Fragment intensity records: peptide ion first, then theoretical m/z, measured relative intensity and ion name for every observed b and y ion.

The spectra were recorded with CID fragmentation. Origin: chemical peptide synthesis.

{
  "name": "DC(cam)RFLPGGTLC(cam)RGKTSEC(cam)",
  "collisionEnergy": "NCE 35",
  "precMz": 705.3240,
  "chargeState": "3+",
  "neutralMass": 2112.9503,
  "msms": [[276.065, 615, "b2"], [290.121, 774, "b4^2"], [308.091, 317, "y2"], [341.147, 616, "y6^2"], [395.123, 604, "y3"], [395.189, 604, "b6^2"], [419.198, 287, "y7^2"], [432.166, 483, "b3"], [452.211, 524, "b8^2"], [496.171, 939, "y4"], [499.213, 683, "y8^2"], [502.735, 848, "b9^2"], [555.755, 1302, "y9^2"], [559.277, 1409, "b10^2"], [579.234, 703, "b4"], [606.279, 2231, "y10^2"], [639.292, 3330, "b11^2"], [663.300, 2772, "y12^2"], [681.287, 4632, "y6"], [692.318, 4863, "b5"], [711.827, 1139, "y13^2"], [717.342, 900, "b12^2"], [745.853, 804, "b13^2"], [768.369, 958, "y14^2"], [789.371, 774, "b6"], [837.388, 2872, "y7"], [846.393, 2141, "b7"], [860.424, 2275, "b15^2"], [903.414, 1167, "b8"], [903.941, 1953, "b16^2"], [919.954, 763, "y16^2"], [968.462, 10000, "b17^2"], [997.419, 928, "y8"], [1004.462, 1248, "b9"], [1110.503, 489, "y9"], [1117.546, 353, "b10"], [1211.551, 306, "y10"], [1268.572, 175, "y11"], [1325.594, 238, "y12"], [1422.646, 19, "y13"], [1433.678, 40, "b12"]]
}

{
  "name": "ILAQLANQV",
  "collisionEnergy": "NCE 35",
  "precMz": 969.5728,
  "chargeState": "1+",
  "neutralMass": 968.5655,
  "msms": [[298.213, 211, "b3"], [360.188, 245, "y3"], [426.271, 925, "b4"], [431.225, 200, "y4"], [539.355, 1646, "b5"], [544.309, 1392, "y5"], [610.392, 2966, "b6"], [672.367, 1382, "y6"], [724.435, 3347, "b7"], [743.405, 1549, "y7"], [852.494, 10000, "b8"], [856.489, 81, "y8"]]
}

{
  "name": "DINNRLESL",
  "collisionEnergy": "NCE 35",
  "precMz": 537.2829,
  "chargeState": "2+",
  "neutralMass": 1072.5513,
  "msms": [[219.134, 4683, "y2"], [229.118, 997, "b2"], [307.156, 8, "b5^2"], [343.161, 226, "b3"], [348.177, 676, "y3"], [363.698, 35, "b6^2"], [366.206, 8, "y6^2"], [423.227, 1002, "y7^2"], [428.220, 625, "b7^2"], [461.261, 811, "y4"], [471.736, 5068, "b8^2"], [479.769, 216, "y8^2"], [613.305, 1571, "b5"], [617.362, 374, "y5"], [726.389, 2783, "b6"], [731.405, 658, "y6"], [845.448, 3528, "y7"], [855.432, 10000, "b7"], [942.464, 1416, "b8"]]
}

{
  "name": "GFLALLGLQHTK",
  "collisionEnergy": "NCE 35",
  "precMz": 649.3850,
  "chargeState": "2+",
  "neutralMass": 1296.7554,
  "msms": [[205.097, 329, "b2"], [248.160, 549, "y2"], [318.181, 1653, "b3"], [342.195, 27, "y6^2"], [385.219, 995, "y3"], [389.218, 2106, "b4"], [398.737, 99, "y7^2"], [502.302, 3303, "b5"], [513.278, 1401, "y4"], [525.808, 62, "b10^2"], [576.332, 27, "b11^2"], [615.386, 2493, "b6"], [620.874, 125, "y11^2"], [626.362, 1495, "y5"], [672.408, 778, "b7"], [683.383, 10000, "y6"], [785.492, 923, "b8"], [796.468, 5708, "y7"], [909.552, 2715, "y8"], [913.551, 467, "b9"], [980.589, 1606, "y9"], [1050.609, 1118, "b10"], [1093.673, 209, "y10"], [1151.657, 792, "b11"], [1240.741, 1, "y11"]]
}

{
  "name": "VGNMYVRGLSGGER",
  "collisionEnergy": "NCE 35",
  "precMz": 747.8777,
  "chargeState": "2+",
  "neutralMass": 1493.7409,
  "msms": [[271.140, 1246, "b3"], [304.162, 279, "y2"], [338.175, 188, "y7^2"], [361.183, 376, "y3"], [402.181, 793, "b4"], [416.225, 262, "y8^2"], [418.204, 1395, "y4"], [439.221, 118, "b8^2"], [505.237, 2788, "y5"], [539.279, 198, "b10^2"], [547.291, 1339, "y10^2"], [565.244, 945, "b5"], [567.790, 363, "b11^2"], [596.301, 117, "b12^2"], [612.811, 1583, "y11^2"], [618.321, 1360, "y6"], [660.822, 355, "b13^2"], [664.312, 786, "b6"], [669.833, 1138, "y12^2"], [675.342, 10000, "y7"], [698.344, 1020, "y13^2"], [820.413, 3772, "b7"], [831.443, 307, "y8"], [877.435, 757, "b8"], [930.512, 276, "y9"], [990.519, 2137, "b9"], [1077.551, 3813, "b10"], [1093.575, 138, "y10"], [1134.572, 666, "b11"], [1191.594, 798, "b12"], [1224.615, 57, "y11"], [1320.636, 6963, "b13"], [1338.658, 1753, "y12"]]
}

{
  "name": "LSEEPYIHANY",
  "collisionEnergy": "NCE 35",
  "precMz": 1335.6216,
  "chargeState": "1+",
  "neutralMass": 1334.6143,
  "msms": [[459.209, 390, "b4"], [504.220, 5283, "y4"], [556.261, 124, "b5"], [617.304, 1398, "y5"], [719.325, 883, "b6"], [780.367, 482, "y6"], [832.409, 1904, "b7"], [877.420, 8169, "y7"], [969.468, 8530, "b8"], [1006.463, 1101, "y8"], [1040.505, 10000, "b9"], [1135.505, 726, "y9"], [1154.548, 7446, "b10"], [1222.537, 421, "y10"]]
}

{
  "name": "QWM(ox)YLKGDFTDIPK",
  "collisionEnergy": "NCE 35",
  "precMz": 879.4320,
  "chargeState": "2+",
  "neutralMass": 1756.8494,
  "msms": [[315.145, 388, "b2"], [357.250, 7178, "y3"], [418.213, 243, "y7^2"], [462.181, 721, "b3"], [462.226, 721, "b7^2"], [472.277, 831, "y4"], [519.739, 511, "b8^2"], [567.314, 322, "y10^2"], [573.324, 1240, "y5"], [593.273, 533, "b9^2"], [625.244, 1051, "b4"], [701.311, 1056, "b11^2"], [720.393, 7402, "y6"], [722.363, 3057, "y12^2"], [738.328, 3164, "b5"], [757.853, 474, "b12^2"], [806.379, 2505, "b13^2"], [815.403, 4829, "y13^2"], [835.420, 5146, "y7"], [866.423, 697, "b6"], [892.441, 10000, "y8"], [923.444, 985, "b7"], [1020.536, 7397, "y9"], [1038.471, 2642, "b8"], [1133.620, 2542, "y10"], [1185.540, 690, "b9"], [1286.587, 511, "b10"], [1296.683, 1593, "y11"], [1401.614, 5000, "b11"], [1443.719, 1190, "y12"], [1514.698, 7783, "b12"], [1611.751, 109, "b13"], [1629.798, 150, "y13"]]
}